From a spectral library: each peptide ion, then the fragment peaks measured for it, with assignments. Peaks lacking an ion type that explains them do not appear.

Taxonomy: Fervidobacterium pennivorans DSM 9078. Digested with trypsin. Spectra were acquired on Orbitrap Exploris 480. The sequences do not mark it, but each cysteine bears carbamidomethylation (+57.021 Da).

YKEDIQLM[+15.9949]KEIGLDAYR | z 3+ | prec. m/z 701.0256
136.076 100 Imm-Y
175.119 80 y1+
292.166 21 b2+
409.219 48 y3+
524.249 17 y4+
646.667 15 y16+++
694.350 85 y6+
777.378 14 b6+
807.442 75 y7+
840.932 18 y14++
873.453 44 b15-H2O++
905.453 57 y15++
936.480 61 y8+
1064.563 25 y9+
1147.610 31 y10-CH4SO+
Confidence in the match: high, 99%

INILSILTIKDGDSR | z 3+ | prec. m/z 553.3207
175.118 32 y1+
200.139 35 a2+
201.145 10 a2+ isotope
211.107 18 b2-NH3+
228.134 100 b2+
262.151 80 y2+
296.195 35 internal ILS-H2O
314.206 11 internal ILS
341.219 16 b3+
434.199 17 y4+
502.770 15 y9++
549.224 18 y5+
559.312 8 y10++
602.829 26 y11++
659.370 23 y12++
677.320 31 y6+
715.911 12 y13++
790.402 27 y7+
891.449 51 y8+
1004.532 41 y9+
1204.648 24 y11+
1317.743 11 y12+
Confidence in the match: high, 99%

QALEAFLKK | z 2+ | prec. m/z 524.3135
120.080 31 Imm-F
129.102 100 y1-H2O+
130.086 19 y1-NH3+
147.113 30 y1+
172.108 9 a2+
200.103 7 b2+
275.207 11 y2+
295.174 5 b3-H2O+
296.160 5 b3-NH3+
348.156 8 internal EAF
424.220 6 b4-H2O+
451.253 6 b8++
495.257 5 b5-H2O+
515.305 18 precursor-H2O++
515.803 20 precursor-NH3++
535.363 7 y4+
606.396 13 y5+
642.325 12 b6-H2O+
735.437 12 y6+
755.409 6 b7-H2O+
848.519 11 y7+
Confidence in the match: high, 99%